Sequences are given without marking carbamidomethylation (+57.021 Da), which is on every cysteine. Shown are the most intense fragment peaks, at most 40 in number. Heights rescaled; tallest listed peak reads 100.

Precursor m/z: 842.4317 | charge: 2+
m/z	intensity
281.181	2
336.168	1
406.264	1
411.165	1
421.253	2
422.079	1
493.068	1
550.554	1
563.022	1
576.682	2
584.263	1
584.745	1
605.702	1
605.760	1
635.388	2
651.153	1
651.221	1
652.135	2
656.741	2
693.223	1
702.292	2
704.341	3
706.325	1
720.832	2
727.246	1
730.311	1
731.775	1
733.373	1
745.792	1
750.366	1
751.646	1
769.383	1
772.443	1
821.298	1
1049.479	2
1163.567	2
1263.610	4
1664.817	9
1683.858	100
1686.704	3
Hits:
#1 IGHLTINSDGETAEVK (confidence 90%)
Mods: none; Molecular formula: C71H118N20O27; Calculated mass: 1682.8475 Da; Matched intensity: 66%; Backbone bonds with an ion: 4 of 15; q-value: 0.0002; Order not fixed by the main ion series: I1-L4, T5-I6, N7-D9, G10-V15
Peak labels:
  421.253 b4
  635.388 b6
  733.373 y7
  769.383 b15++
  1049.479 y10
  1263.610 y12
  1683.858 p

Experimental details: Taxon: Caulobacter vibrioides NA1000. Experimental condition: strain: NA1000; medium: PYE. Digestion was done with trypsin. The peptides were measured on timsTOF Pro.